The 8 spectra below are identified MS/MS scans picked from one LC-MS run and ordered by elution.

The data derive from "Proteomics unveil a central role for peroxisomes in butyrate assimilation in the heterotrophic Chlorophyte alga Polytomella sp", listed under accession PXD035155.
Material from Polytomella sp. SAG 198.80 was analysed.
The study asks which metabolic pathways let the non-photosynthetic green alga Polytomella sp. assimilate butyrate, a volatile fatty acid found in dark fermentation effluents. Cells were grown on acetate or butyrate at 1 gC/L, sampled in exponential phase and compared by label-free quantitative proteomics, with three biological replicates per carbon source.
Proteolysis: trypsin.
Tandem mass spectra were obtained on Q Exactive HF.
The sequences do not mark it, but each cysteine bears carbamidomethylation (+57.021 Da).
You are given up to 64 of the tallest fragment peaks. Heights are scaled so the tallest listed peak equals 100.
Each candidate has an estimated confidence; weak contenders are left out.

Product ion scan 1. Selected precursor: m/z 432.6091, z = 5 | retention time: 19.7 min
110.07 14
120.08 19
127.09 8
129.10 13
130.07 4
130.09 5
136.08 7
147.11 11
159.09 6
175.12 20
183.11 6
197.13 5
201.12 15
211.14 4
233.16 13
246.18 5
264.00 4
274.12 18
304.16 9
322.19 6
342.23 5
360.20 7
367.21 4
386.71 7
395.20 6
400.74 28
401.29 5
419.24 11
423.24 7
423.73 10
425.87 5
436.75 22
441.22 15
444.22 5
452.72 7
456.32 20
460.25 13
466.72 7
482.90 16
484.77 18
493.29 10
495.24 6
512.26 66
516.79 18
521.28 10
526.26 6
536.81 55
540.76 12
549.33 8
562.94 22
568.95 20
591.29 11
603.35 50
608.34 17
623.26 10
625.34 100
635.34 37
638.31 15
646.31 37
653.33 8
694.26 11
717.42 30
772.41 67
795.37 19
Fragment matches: imm(H) at 110.07, imm(F) at 120.08, a2 at 127.09, imm(W) at 159.09, y1 at 175.12, y2 at 304.16, int(LAH) at 322.19, y6^2 at 386.71, int(SGLH) at 395.20, y3 at 441.22, y12^3 at 482.90, y4 at 512.26, y10^2 at 591.29, y5 at 625.34, y11-H2O^2 at 646.31, y6 at 772.41
Suggested sequence: GPDWSGLHQTGNHFLAHER
Match probability: 0.90
Precursor error: -0.1 ppm; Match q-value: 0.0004; Residues the ladder does not order: G1-L7, H8-Q9, T10-H13

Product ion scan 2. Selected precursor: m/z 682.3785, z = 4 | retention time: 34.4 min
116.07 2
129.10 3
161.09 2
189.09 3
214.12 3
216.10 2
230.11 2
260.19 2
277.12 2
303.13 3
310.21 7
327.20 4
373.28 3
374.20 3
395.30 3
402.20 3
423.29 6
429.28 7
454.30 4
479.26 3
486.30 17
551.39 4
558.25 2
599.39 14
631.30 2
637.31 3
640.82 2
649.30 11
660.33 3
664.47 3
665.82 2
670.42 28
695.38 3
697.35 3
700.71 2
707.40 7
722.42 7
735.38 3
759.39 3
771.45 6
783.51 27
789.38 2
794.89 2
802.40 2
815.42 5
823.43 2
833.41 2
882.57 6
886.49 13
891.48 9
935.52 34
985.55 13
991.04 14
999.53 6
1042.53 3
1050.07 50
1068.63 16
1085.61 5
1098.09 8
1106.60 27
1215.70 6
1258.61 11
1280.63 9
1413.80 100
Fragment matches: y1-H2O at 129.10, a2 at 161.09, b2 at 189.09, int(GGV) at 214.12, int(TGG) at 216.10, int(TQ) at 230.11, b4 at 303.13, y7-NH3^2 at 327.20, a5 at 374.20, b5 at 402.20, y4 at 429.28, y5 at 486.30, y6 at 599.39, int(PTFGEV) at 631.30, y7 at 670.42, y14^2 at 707.40, y15^2 at 771.45, y8 at 783.51, y9 at 882.57, y17-NH3^2 at 891.48, y18^2 at 935.52, y19-NH3^2 at 991.04, y20^2 at 1050.07, y11 at 1068.63, y21-NH3^2 at 1098.09, y21^2 at 1106.60, y12 at 1215.70, y14 at 1413.80
Suggested sequence: STGGVILTQAQEKPTFGEVIALGPGKK
Match probability: 0.99
Precursor error: -6.1 ppm; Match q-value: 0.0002; Residues the ladder does not order: S1-T2, T8-Q9, A10-E12, P14-T15, G17-E18, P24-K27

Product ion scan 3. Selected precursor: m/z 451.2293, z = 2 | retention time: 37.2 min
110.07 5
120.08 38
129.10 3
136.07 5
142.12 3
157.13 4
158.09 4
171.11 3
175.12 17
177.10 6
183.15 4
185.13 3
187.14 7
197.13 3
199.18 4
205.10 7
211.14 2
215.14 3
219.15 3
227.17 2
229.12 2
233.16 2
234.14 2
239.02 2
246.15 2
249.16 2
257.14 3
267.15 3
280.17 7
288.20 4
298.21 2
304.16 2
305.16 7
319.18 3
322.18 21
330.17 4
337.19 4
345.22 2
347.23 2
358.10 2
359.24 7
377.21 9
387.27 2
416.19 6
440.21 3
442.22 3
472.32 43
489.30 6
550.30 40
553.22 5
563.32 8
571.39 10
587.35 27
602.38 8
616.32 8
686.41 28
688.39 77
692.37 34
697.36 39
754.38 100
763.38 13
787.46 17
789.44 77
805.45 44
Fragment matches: imm(F) at 120.08, y1-NH3 at 158.09, y1 at 175.12, a2 at 177.10, b2 at 205.10, int(GFV) at 304.16, y2-NH3 at 305.16, y2 at 322.18, y4 at 550.30, y5 at 697.36, y6 at 754.38
Suggested sequence: FGFVEFR
Match probability: 0.98
Precursor error: -5.9 ppm; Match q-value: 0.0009; Residues the ladder does not order: V4-E5

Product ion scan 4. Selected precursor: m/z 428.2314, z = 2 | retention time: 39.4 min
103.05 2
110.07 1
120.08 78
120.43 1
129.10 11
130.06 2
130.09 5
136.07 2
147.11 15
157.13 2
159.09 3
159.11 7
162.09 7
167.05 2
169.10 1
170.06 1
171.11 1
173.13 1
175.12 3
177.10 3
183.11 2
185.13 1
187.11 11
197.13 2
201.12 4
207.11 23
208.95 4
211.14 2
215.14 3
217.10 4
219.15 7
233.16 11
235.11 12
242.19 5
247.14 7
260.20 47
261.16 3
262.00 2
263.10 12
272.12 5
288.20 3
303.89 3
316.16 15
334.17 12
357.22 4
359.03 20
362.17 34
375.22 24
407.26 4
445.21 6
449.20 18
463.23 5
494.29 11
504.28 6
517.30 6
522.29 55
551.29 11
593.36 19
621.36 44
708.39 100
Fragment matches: imm(F) at 120.08, y1-H2O at 129.10, y1-NH3 at 130.09, y1 at 147.11, int(SV-CO) at 159.11, int(SV-H2O) at 169.10, int(SV) at 187.11, a2 at 207.11, b2-H2O at 217.10, int(VF-CO) at 219.15, b2 at 235.11, y2-H2O at 242.19, int(VF) at 247.14, y2 at 260.20, int(FD) at 263.10, b3-H2O at 316.16, b3 at 334.17, int(VFD) at 362.17, y3 at 375.22, int(SVFD) at 449.20, b4-H2O at 463.23, y4-H2O at 504.28, y4 at 522.29, y5 at 621.36, y6 at 708.39
Suggested sequence: FSVFDLK
Match probability: 0.99
Precursor error: -6.5 ppm; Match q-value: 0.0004; Residues the ladder does not order: none

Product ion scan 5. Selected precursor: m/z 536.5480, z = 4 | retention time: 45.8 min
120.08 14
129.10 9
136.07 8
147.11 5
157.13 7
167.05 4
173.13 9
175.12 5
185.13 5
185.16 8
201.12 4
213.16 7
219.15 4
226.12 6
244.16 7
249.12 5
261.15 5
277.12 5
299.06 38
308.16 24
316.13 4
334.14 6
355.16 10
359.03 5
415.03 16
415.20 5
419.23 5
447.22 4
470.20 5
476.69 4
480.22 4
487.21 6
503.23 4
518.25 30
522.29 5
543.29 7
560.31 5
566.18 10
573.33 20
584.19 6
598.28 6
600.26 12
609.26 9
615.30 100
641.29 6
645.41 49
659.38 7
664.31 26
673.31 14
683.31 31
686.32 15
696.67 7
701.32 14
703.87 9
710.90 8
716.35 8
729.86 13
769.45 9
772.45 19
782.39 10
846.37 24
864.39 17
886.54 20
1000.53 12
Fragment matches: imm(F) at 120.08, y1-H2O at 129.10, y1 at 147.11, a2 at 185.16, b2 at 213.16, int(PGA) at 226.12, y2 at 261.15, y6^2 at 308.16, int(PSM) at 316.13, int(FEG) at 334.14, int(PGAE) at 355.16, int(PSMV) at 415.20, int(LFEG) at 447.22, y5 at 518.25, y6-NH3 at 598.28, y6 at 615.30, y7 at 716.35, b7 at 772.45
Suggested sequence: VLFEGILLKPSMVTPGAENK
Match probability: 0.90
Precursor error: -6.0 ppm; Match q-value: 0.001; Residues the ladder does not order: V1-L2, F3-L7, L8-V13, G16-E18

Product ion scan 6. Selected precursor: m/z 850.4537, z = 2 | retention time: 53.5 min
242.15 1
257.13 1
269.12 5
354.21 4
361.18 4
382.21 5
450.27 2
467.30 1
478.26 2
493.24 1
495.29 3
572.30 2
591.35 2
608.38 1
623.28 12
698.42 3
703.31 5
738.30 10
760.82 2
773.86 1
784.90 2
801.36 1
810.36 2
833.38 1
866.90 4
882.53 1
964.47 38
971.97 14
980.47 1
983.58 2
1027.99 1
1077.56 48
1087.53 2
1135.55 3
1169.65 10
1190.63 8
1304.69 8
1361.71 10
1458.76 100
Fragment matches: b2 at 242.15, int(PGN) at 269.12, y3 at 361.18, int(PGNI) at 382.21, b5-NH3 at 493.24, int(PGNIL) at 495.29, int(PGNILL) at 608.38, y5 at 623.28, y6 at 738.30, y14-H2O^2 at 784.90, y7-H2O at 833.38, y8 at 964.47, y9 at 1077.56, y10 at 1190.63, y11 at 1304.69, y12 at 1361.71, y13 at 1458.76
Suggested sequence: LQPGNILLLDFDEGR
Match probability: 0.99
Precursor error: -0.7 ppm; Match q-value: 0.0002; Residues the ladder does not order: L1-Q2, F11-D12, E13-R15

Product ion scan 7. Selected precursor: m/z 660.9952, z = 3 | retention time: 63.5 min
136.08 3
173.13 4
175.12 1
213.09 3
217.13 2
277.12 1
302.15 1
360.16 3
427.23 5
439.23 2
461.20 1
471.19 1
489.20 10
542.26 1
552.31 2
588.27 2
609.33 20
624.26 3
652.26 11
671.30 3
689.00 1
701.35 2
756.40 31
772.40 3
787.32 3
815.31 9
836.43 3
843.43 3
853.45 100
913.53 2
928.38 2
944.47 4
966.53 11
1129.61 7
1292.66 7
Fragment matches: imm(Y) at 136.08, a2 at 173.13, y1 at 175.12, int(PD) at 213.09, int(FE) at 277.12, int(PFG) at 302.15, int(PDF) at 360.16, y7^2 at 427.23, y3 at 439.23, int(PDFE) at 489.20, b5-H2O at 542.26, y4 at 552.31, y5 at 609.33, int(PDFEY) at 652.26, b6-H2O at 671.30, y6 at 756.40, y7-NH3 at 836.43, y7 at 853.45, y8 at 966.53, y9 at 1129.61, y10 at 1292.66
Suggested sequence: SLPDFEYYLPFGLTYR
Match probability: 0.99
Precursor error: -1.6 ppm; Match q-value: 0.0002; Residues the ladder does not order: S1-E6, T14-Y15

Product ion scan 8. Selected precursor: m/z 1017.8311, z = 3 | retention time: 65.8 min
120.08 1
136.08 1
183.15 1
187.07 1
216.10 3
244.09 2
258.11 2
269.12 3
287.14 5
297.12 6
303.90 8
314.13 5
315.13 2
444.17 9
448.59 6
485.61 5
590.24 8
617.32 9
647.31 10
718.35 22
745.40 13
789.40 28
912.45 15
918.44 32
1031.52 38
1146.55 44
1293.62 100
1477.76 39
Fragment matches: imm(F) at 120.08, b2 at 187.07, a3 at 216.10, b3 at 244.09, int(GAE) at 258.11, b4-H2O at 297.12, int(PTD) at 314.13, b4 at 315.13, b5 at 444.17, int(PTDFE) at 590.24, y5 at 617.32, y11^2 at 647.31, y6 at 718.35, y7 at 789.40, y8 at 918.44, y9 at 1031.52, y10 at 1146.55, y11 at 1293.62, y13 at 1477.76
Suggested sequence: EGGAEPTDFEKVVSQALFDLEATNNELK
Match probability: 0.90
Precursor error: -0.2 ppm; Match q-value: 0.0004; Residues the ladder does not order: E1-G2, P6-Q15, A16-L17, N24-K28